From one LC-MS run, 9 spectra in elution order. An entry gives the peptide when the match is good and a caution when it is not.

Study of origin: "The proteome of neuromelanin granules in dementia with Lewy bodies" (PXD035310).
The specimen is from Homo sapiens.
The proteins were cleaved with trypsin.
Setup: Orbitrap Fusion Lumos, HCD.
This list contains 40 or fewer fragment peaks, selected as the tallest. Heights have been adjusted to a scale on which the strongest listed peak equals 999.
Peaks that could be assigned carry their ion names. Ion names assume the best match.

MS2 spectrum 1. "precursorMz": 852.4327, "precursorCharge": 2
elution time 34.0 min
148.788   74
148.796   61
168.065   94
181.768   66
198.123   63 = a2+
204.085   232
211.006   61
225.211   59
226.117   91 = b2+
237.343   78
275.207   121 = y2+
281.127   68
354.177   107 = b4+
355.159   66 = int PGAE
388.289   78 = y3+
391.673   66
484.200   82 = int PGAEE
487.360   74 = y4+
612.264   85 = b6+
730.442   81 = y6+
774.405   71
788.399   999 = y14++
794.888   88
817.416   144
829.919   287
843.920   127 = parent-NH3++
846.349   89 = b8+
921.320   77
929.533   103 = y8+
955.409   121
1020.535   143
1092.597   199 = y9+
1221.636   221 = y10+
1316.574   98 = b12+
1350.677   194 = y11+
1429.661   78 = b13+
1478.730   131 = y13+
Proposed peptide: (+57.02)-APGAEEYAQQDVLKK
Certainty: 85%
Explained intensity: 63%
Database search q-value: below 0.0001
Order not shown by the fragments: G3-A4, Q10-D11

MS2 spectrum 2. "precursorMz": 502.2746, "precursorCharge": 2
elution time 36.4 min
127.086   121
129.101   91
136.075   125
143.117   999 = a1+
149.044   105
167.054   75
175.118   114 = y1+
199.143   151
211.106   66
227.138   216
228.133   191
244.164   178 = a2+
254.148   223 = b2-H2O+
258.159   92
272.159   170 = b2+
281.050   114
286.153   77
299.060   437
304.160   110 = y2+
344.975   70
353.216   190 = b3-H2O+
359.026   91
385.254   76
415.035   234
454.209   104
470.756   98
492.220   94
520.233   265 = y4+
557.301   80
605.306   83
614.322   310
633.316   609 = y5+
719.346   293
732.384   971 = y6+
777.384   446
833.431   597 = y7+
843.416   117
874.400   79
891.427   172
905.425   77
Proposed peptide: (+57.02)-LTVLSEER
Certainty: 85%
Explained intensity: 51%
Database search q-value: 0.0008
Order not shown by the fragments: S5-E6

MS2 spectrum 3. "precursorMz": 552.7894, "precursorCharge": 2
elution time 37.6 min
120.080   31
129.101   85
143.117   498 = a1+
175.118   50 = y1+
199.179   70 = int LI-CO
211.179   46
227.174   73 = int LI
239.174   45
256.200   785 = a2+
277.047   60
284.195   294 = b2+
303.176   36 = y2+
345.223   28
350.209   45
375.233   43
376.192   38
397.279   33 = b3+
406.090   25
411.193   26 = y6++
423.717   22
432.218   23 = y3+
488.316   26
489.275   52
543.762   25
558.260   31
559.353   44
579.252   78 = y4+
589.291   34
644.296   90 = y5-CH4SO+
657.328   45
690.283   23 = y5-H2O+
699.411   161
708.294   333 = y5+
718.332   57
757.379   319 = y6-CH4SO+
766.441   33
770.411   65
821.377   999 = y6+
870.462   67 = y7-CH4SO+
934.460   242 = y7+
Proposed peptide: (+57.02)-LLIEM(+15.99)EQR
Certainty: 85%
Explained intensity: 79%
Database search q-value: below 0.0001
Order not shown by the fragments: none

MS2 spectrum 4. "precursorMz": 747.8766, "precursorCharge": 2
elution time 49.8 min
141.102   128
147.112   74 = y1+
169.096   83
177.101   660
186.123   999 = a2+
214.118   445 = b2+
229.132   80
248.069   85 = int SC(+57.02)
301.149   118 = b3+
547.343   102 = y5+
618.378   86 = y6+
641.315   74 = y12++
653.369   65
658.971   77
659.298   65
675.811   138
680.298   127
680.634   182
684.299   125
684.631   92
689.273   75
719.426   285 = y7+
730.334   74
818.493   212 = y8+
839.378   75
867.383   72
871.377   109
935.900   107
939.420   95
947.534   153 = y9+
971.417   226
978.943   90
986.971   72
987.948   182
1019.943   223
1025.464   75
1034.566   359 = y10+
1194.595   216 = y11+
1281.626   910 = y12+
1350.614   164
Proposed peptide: (+57.02)-GVSC(+57.02)SEVTASSLIK
Certainty: 60%

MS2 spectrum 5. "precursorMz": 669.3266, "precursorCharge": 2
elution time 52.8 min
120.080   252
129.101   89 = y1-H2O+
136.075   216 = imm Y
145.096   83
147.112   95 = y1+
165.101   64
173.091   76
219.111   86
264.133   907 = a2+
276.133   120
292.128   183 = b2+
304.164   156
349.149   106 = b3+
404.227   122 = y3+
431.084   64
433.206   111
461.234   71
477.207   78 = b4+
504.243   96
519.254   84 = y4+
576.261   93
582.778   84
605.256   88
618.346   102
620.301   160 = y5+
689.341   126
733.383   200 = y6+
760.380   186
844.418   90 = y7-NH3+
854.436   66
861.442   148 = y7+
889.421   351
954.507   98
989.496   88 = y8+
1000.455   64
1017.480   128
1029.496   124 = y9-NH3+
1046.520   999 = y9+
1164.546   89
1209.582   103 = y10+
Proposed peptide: (+57.02)-AYGQQLTDWAK
Certainty: 80%

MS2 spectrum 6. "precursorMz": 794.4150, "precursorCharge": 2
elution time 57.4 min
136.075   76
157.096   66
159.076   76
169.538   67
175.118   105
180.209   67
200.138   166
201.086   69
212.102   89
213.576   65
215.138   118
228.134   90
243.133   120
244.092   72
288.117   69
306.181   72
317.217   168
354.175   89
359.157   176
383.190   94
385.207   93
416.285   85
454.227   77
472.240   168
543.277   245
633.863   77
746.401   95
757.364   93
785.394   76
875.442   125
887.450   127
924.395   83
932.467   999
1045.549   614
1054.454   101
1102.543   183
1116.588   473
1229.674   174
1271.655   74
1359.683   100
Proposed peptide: unassigned

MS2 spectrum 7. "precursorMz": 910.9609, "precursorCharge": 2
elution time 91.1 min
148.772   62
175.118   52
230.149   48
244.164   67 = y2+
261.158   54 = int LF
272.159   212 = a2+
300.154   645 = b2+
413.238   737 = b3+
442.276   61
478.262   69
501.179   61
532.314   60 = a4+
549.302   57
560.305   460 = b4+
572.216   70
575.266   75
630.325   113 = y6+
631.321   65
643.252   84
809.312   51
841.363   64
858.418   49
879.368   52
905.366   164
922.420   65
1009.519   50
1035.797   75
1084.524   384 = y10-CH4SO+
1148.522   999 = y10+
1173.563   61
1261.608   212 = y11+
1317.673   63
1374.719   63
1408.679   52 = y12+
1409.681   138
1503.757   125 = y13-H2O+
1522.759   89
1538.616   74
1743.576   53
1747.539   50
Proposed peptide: (+57.02)-LELFLPEEYPM(+15.99)AAPK
Certainty: 65%

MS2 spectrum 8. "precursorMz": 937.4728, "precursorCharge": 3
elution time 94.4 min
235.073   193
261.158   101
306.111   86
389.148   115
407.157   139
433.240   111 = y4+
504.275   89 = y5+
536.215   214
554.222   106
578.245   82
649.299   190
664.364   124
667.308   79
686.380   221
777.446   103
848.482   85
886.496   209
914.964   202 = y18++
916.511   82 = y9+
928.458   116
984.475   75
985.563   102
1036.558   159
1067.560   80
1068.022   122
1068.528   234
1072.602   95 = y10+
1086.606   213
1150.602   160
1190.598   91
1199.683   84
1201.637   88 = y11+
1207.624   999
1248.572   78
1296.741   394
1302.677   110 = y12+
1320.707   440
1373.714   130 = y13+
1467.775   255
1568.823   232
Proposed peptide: SVPTSTVFYPSDGVATEK(+27.99)AVELAANTK
Certainty: 35%

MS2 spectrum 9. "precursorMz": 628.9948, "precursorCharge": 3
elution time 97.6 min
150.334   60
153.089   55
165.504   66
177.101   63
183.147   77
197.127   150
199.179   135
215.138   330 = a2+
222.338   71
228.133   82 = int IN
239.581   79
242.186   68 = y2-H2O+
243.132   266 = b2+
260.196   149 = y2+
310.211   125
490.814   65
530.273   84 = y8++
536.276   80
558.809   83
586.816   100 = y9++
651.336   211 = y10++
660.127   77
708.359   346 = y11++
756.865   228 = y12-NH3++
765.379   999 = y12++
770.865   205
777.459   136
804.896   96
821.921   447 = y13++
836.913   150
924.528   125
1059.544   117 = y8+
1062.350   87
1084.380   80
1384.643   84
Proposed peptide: ELINNELSH(+57.02)FLEEIK
Certainty: 45%
Not ruled out: ELINNELSHFLE(+57.02)EIK - 10%; ELINNELSHFLEE(+57.02)IK - 10%
The doubt is over which residue is modified.